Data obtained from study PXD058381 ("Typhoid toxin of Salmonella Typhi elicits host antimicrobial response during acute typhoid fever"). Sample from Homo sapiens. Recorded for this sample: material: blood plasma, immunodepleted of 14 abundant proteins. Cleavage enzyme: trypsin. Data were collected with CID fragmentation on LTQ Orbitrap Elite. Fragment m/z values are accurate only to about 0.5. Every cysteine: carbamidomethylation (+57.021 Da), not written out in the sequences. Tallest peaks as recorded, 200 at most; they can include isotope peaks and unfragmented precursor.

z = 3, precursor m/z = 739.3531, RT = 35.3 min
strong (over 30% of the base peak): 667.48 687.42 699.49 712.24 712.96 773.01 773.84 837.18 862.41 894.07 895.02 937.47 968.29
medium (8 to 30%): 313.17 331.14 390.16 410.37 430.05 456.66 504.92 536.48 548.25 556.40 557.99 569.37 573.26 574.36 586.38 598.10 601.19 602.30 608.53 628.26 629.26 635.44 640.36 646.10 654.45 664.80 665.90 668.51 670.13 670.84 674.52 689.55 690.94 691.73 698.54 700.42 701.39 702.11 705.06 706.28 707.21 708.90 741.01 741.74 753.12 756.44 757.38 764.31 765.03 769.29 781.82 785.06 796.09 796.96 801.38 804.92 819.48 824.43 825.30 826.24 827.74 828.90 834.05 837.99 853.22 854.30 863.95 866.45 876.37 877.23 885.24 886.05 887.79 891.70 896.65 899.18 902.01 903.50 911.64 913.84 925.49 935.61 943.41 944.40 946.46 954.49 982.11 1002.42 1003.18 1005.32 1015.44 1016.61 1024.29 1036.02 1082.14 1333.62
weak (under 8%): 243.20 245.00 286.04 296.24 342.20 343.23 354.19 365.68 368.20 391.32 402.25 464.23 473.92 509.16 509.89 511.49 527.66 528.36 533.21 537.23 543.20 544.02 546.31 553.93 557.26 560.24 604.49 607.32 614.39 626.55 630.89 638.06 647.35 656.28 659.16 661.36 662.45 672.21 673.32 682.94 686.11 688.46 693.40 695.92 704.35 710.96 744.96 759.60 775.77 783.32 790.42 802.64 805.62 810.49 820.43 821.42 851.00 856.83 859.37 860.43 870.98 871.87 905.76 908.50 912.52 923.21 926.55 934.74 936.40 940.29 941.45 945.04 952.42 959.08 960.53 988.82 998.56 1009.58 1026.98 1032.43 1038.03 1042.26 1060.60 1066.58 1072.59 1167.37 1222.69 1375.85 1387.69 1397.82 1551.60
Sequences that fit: {"GSWVNKFPVEM(ox)THNHNFR": 0.99}
Calculated monoisotopic mass: 2215.0381 Da
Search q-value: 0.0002
Taxon: Homo sapiens
Fragment annotation: y4 = 573.26, y5 = 687.42, y6 = 824.43, y7 = 925.49, y8 = 1072.59, y9^2 = 601.19, y11^2 = 699.49, y12^2 = 773.01, y13^2 = 837.18, y14^2 = 894.07, y15^2 = 943.41, b3 = 331.14, b6 = 672.21, b7 = 819.48, b7^2 = 410.37, b9 = 1015.44, b3-H2O = 313.17, b7-H2O = 801.38, y5 M+1 = 688.46, b7 M+1 = 820.43, y7 M+1 = 926.55, b9 M+1 = 1016.61